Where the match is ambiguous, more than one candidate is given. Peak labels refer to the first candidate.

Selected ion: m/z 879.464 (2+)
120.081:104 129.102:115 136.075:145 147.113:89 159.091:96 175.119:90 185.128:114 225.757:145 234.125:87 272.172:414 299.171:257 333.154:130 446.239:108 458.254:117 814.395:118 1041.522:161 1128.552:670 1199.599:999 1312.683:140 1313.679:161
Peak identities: 175.119 = y1 +R | 272.172 = y2 +P | 458.254 = y3 +W | 814.395 = y6 +NQN | 1041.522 = y8 +NL | 1128.552 = y9 +S | 1199.599 = y10 +A | 1312.683 = y11 +L | 185.128 = b2 +IA | 299.171 = b3 +N | 446.239 = b4 +F | 333.154 = internal ANF | 120.081 = immonium F | 159.091 = immonium W | 1313.679 = y11 M+1
Peptide: IANFLASNLNQNWPR, 0.90
PTMs: none | Formula: C79H120N24O22 | Calculated monoisotopic mass: 1756.9009 Da | Explained intensity: 86% | Backbone bonds with an ion: 10 of 14 | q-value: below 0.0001 | Order not fixed by the main ion series: I1-A2, N8-L9, N10-N12

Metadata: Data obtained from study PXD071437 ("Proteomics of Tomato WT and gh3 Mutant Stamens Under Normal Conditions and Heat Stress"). Taxon: Solanum lycopersicum. Experimental condition: strain: Micro-Tom; material: stamens from 10 mm floral buds. The sample was digested using trypsin. Instrument of acquisition: Q Exactive.